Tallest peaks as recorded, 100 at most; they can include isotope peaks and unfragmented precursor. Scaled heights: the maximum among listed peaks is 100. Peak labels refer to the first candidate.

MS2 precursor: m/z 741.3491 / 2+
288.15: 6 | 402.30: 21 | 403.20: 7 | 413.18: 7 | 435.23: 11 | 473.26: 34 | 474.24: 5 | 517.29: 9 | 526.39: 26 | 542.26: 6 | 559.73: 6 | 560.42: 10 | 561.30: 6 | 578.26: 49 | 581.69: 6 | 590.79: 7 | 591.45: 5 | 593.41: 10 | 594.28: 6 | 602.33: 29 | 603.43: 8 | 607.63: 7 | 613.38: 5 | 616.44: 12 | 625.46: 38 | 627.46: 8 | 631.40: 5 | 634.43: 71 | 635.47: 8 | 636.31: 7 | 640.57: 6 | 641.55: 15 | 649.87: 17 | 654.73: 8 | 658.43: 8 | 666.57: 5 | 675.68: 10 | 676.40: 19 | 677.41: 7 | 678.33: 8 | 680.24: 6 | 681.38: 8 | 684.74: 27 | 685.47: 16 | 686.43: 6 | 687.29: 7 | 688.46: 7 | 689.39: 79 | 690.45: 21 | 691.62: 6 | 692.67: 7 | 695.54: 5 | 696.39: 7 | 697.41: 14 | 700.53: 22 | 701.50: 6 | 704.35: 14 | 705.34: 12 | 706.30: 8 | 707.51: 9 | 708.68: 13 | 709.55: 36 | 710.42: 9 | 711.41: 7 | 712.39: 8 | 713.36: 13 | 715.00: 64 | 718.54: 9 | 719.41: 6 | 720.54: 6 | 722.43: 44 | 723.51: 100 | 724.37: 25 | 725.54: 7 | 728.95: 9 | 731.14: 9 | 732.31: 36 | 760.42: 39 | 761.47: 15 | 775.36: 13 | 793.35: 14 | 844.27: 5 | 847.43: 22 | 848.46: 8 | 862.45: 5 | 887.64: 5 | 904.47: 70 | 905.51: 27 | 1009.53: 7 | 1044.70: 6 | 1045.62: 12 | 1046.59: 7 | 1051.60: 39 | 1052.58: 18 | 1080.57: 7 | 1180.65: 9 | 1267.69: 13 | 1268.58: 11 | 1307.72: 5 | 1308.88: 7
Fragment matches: 288.15 (y2), 402.30 (y3), 413.18 (b4-H2O), 473.26 (y4), 474.24 (y4 isotope), 526.39 (y10++), 578.26 (b5), 590.79 (y11++), 602.33 (y5), 603.43 (y5 isotope), 625.46 (y12-H2O++), 634.43 (y12++), 684.74 (y13++), 689.39 (y6), 690.45 (y6 isotope), 704.35 (b7-H2O), 722.43 (b7), 732.31 (prec-H2O++), 760.42 (y7), 761.47 (y7 isotope), 775.36 (b8-H2O), 793.35 (b8), 847.43 (y8), 848.46 (y8 isotope), 862.45 (b9-H2O), 904.47 (y9), 905.51 (y9 isotope), 1009.53 (b10), 1051.60 (y10), 1052.58 (y10 isotope), 1080.57 (b11), 1180.65 (y11), 1267.69 (y12), 1268.58 (y12 isotope), 1307.72 (b13)
Proposed peptide: ITSEM[+15.9949]GSASQ[+0.9840]ANIR [98%]
Elemental formula: C58H100N18O25S | Theoretical neutral mass: 1480.6828 Da | Intensity explained: 53% | Bond coverage: 13 of 13 | Species: Homo sapiens | Precursor neutral mass: 1480.684 Da | Stretches of unproven order: none

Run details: The sample analysed here came from Homo sapiens. Conditions of this sample: strain: HEK293T; material: cells; treatment: bait: MALAT1-targeting guide RNA; method: CARPID proximity labelling, LC-MS/MS. Digestion was done with trypsin. Fragment tolerance: 0.5 m/z.